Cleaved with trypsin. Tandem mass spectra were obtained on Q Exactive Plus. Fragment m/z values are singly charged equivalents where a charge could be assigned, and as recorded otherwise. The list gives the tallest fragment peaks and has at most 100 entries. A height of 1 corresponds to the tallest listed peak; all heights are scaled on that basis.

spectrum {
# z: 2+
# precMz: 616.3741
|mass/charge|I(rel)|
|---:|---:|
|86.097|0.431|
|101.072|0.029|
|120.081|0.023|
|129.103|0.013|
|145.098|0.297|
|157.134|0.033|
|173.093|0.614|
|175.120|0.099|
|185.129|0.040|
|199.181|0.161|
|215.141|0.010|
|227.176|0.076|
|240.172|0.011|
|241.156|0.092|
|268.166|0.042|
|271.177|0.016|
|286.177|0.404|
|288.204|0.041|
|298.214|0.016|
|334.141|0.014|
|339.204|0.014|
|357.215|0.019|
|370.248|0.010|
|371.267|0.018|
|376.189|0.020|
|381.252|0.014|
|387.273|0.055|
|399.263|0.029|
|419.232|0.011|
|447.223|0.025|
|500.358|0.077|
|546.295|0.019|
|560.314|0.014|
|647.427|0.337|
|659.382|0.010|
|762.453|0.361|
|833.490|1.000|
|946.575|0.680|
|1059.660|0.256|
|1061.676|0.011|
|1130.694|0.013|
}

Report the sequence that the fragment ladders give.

With a charge of 2+, the precursor at m/z 616.3741 amounts to 1230.734 Da as a neutral molecule.

y-ion ladder, read starting at the C-terminus, from H2O plus a proton (19.018):
y1 175.120: +156.102 = R
y2 288.204: +113.084 = L/I
y3 387.273: +99.069 = V
y4 500.358: +113.085 = L/I
y5 647.427: +147.069 = F
y6 762.453: +115.026 = D
y7 833.490: +71.037 = A
y8 946.575: +113.085 = L/I
y9 1059.660: +113.085 = L/I
y10 1130.694: +71.034 = A
Gap between the last y ion and the whole peptide (MH+): 101.05 = T

b ladder, read from the N-terminal end, beginning with a proton (1.007):
b2 173.093: +172.086 = a mass that would fit A + T
b3 286.177: +113.084 = L/I
b4 399.263: +113.086 = L/I

The matched sequence, TALLADFLVLR, has a theoretical mass of 1230.734 Da. These steps cannot tell L from I.

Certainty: secure, 99%
Fragment annotation:
86.097 → immonium L/I
120.081 → immonium F
145.098 → a2
157.134 → internal-AL-CO
173.093 → b2
175.120 → y1
185.129 → internal-AL
199.181 → internal-LL-CO
227.176 → internal-LL
268.166 → b3-H2O
271.177 → y2-NH3
286.177 → b3
288.204 → y2
298.214 → internal-ALL
334.141 → internal-ADF
370.248 → y3-NH3
371.267 → a4
376.189 → internal-DFL
381.252 → b4-H2O
387.273 → y3
399.263 → b4
447.223 → internal-LADF
500.358 → y4
647.427 → y5
762.453 → y6
833.490 → y7
946.575 → y8
1059.660 → y9
1130.694 → y10